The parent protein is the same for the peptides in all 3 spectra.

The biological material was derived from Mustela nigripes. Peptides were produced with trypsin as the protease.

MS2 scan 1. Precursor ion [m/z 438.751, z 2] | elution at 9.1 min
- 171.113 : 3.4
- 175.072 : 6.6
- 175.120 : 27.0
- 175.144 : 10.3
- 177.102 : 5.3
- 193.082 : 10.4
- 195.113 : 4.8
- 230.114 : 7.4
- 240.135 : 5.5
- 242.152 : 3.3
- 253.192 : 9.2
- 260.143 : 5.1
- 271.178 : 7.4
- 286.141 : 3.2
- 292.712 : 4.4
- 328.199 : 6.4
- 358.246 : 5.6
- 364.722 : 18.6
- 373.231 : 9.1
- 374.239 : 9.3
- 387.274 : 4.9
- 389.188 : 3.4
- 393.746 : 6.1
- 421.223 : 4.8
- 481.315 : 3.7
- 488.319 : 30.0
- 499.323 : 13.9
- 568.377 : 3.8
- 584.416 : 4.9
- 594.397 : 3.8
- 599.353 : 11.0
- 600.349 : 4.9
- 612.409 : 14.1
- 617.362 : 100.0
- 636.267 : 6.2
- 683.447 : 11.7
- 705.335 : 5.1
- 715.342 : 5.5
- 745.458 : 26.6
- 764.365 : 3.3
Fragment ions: 175.120 -> y1, 260.143 -> b2, 271.178 -> y2-NH3, 364.722 -> y6-NH3 2+, 373.231 -> y6 2+, 387.274 -> y3, 389.188 -> b3, 488.319 -> y4, 599.353 -> y5-H2O, 617.362 -> y5, 745.458 -> y6
Best match: MKETVIR
Match probability: 0.99

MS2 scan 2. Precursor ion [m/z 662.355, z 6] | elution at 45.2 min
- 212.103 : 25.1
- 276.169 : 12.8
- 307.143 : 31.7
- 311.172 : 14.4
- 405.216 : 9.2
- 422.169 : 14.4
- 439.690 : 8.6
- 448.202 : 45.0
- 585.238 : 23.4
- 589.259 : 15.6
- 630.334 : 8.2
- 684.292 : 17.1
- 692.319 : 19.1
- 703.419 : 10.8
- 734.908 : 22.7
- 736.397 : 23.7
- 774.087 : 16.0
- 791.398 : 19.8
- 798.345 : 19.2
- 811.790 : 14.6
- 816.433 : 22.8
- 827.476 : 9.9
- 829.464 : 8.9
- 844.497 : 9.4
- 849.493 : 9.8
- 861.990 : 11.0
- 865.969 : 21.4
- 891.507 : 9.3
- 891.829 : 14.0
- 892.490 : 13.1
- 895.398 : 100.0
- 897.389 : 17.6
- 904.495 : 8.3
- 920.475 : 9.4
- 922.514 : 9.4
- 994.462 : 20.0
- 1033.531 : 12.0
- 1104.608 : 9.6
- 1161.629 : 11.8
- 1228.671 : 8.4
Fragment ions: 212.103 -> int(PN), 276.169 -> b2, 307.143 -> y2, 311.172 -> int(VPN), 405.216 -> b3, 422.169 -> y3, 439.690 -> y7-NH3 2+, 448.202 -> y7 2+, 585.238 -> y4, 589.259 -> int(PNVYD), 684.292 -> y5, 692.319 -> b6, 734.908 -> b13 2+, 736.397 -> b19 3+, 774.087 -> b20 3+, 791.398 -> b7, 798.345 -> y6, 811.790 -> b21 3+, 816.433 -> b14 2+, 849.493 -> b22 3+, 865.969 -> b15 2+, 895.398 -> y7, 904.495 -> b8, 922.514 -> b16 2+, 994.462 -> y8, 1033.531 -> b9, 1161.629 -> b10
Best match: FKESAEVIEKPPIYVLPEHILLGC(cam)VIVPNVYDC(cam)K
Match probability: 0.99

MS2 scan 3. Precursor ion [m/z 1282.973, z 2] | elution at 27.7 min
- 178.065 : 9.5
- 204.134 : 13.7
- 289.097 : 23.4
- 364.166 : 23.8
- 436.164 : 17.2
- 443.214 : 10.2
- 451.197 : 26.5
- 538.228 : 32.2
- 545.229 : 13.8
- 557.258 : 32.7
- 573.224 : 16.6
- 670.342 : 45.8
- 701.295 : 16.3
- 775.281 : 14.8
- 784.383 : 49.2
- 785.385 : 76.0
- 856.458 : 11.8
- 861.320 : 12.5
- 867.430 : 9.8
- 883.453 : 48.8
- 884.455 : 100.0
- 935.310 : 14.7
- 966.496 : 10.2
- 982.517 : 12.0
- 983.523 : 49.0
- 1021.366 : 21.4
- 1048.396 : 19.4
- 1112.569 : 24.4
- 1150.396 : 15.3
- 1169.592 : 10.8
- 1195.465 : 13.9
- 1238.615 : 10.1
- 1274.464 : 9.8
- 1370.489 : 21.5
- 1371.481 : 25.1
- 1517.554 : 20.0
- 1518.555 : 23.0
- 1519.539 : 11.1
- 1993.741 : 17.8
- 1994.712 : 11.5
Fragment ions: 204.134 -> y2, 289.097 -> b2, 364.166 -> y3, 436.164 -> b3, 451.197 -> y4, 538.228 -> y5, 545.229 -> a4, 573.224 -> b4, 701.295 -> y6, 775.281 -> b6, 861.320 -> y7, 935.310 -> b7, 1048.396 -> b8, 1150.396 -> y9, 1195.465 -> b9, 1274.464 -> precursor-NH3 2+, 1370.489 -> y11, 1517.554 -> y12, 1518.555 -> y12 isotope
Best match: C(cam)QFHSDC(cam)IFGYEC(cam)C(cam)YSSC(cam)GK
Match probability: 0.99

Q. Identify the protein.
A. WAP domain-containing protein (M3Z1Q0, Mustela putorius).

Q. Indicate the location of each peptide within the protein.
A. FKESAEVIEKPPIYVLPEHILLGCVIVPNVYDCK (7-40), CQFHSDCIFGYECCYSSCGK (43-62), MKETVIR (67-73).

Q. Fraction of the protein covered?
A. The sequence coverage is 61 of 107 residues, equal to 57%.